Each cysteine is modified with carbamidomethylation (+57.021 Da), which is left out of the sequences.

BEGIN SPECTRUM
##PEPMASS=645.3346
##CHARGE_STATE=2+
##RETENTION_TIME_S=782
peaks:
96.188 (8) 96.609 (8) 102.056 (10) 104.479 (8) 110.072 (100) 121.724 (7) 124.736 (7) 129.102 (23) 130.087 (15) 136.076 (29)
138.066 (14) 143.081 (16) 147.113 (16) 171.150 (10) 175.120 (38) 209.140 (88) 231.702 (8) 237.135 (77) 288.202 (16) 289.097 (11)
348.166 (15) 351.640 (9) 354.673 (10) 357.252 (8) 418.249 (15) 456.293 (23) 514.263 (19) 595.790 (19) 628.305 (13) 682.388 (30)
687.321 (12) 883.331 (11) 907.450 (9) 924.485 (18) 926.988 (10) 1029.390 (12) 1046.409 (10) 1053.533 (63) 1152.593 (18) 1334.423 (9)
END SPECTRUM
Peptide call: HVEQNPEPLAR [0.99]
PTMs: none
Bond coverage: 6 of 10
Order not fixed by the main ion series: Q4-N5, P6-E7, P8-A10
Peaks accounted for:
110.072,imm. H
209.140,a2
237.135,b2
1053.533,y9
175.120,y1
682.388,y6
456.293,y4
924.485,y8
1152.593,y10
348.166,b3-H2O
687.321,b6-H2O
102.056,imm. E

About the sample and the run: The enzyme used for digestion was trypsin. Method used for fragmentation: HCD.